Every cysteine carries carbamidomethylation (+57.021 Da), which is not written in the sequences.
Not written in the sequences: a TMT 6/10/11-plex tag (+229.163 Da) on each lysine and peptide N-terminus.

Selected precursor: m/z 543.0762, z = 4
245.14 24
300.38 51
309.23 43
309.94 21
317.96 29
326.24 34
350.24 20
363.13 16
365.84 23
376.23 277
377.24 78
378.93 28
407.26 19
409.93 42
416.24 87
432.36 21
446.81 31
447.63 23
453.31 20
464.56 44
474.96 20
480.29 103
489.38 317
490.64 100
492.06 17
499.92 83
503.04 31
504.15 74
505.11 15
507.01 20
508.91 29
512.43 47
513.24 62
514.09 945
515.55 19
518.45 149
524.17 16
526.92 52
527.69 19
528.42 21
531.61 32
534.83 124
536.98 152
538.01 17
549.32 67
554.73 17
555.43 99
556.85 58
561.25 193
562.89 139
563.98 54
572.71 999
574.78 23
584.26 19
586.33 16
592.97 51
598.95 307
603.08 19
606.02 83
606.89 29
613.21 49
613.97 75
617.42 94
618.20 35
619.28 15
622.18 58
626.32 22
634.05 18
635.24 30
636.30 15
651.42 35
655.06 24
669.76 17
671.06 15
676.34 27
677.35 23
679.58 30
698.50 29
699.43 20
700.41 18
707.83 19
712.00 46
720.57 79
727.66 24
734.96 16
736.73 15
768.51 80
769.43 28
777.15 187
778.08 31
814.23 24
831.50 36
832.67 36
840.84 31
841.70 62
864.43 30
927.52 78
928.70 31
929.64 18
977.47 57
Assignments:
376.23 → y1
489.38 → y2
617.42 → y3
480.29 → y6++
536.98 → y7++
572.71 → y8++
927.52 → b7
514.09 → b8++
606.02 → b10++
777.15 → b13++
377.24 → y1 13C
928.70 → b7 13C
Putative peptide: LGIWGGNVALDNLQIK
How sure: confident, 99%
Modifications: only the fixed ones
Chemical formula: C94[13C]8H167N23[15N]2O26
Monoisotopic mass: 2168.2723 Da
Precursor error: +1.6 ppm
Matched intensity: 47%
Bonds covered: 7 of 15
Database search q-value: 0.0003
Organism: Homo sapiens
Observed mass: 2168.276 Da

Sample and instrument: The sample material stems from Homo sapiens. The sample: material: cell line lysate. Proteins were proteolysed with trypsin. The fragmentation method was CID, and the measurements were made on Orbitrap Fusion. Fragment masses are of low resolution, good to about 0.5 m/z.